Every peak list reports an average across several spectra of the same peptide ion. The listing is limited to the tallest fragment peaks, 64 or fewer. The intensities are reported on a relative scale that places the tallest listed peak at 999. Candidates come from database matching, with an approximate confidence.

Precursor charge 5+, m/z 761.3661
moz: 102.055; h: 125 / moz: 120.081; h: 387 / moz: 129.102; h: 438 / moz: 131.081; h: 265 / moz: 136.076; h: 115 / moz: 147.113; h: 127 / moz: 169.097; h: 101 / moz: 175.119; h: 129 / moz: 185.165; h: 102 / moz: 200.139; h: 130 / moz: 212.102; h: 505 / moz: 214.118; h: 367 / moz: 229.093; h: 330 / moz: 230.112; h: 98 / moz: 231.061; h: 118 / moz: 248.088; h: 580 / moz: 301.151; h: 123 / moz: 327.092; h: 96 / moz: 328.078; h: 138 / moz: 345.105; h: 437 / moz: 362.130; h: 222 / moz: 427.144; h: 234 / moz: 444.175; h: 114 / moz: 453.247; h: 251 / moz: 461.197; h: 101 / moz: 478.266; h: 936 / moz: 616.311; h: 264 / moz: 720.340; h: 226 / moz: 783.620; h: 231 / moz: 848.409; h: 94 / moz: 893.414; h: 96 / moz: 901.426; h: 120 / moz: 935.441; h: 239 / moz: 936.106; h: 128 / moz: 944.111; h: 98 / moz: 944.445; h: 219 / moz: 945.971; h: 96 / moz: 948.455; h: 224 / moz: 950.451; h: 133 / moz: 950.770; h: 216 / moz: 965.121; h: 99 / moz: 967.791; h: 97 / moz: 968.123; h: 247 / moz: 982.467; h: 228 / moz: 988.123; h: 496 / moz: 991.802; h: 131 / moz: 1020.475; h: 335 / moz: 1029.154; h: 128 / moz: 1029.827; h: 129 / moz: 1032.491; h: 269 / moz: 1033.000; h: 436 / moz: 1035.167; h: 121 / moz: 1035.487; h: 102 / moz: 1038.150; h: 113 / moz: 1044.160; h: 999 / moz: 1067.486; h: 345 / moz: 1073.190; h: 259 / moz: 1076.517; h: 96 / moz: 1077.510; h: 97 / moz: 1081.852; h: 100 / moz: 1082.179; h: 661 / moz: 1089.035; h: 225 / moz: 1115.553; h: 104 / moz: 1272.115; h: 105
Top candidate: ASAAESAGGHLDPQNTGKHEGPEGAGHLGDLPALVVNND (90%)
Chemical formula: C159H248N50O59 | Backbone bonds with an ion: 10 of 38 | From protein: Superoxide dismutase [Cu-Zn] (sodC, P0AGD1)
Peak annotations: 248.088 (y2); 362.130 (y3); 461.197 (y4); 230.112 (b3); 301.151 (b4); 1067.486 (b12); 988.123 (b31+++); 1020.475 (b32+++); 1044.160 (b33+++); 1081.852 (b34+++); 231.061 (y2-NH3); 345.105 (y3-NH3); 444.175 (y4-NH3); 212.102 (b3-H2O); 131.081 (a2); 102.055 (Imm-E)

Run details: The sample was prepared from Escherichia coli. Dissociation method: HCD.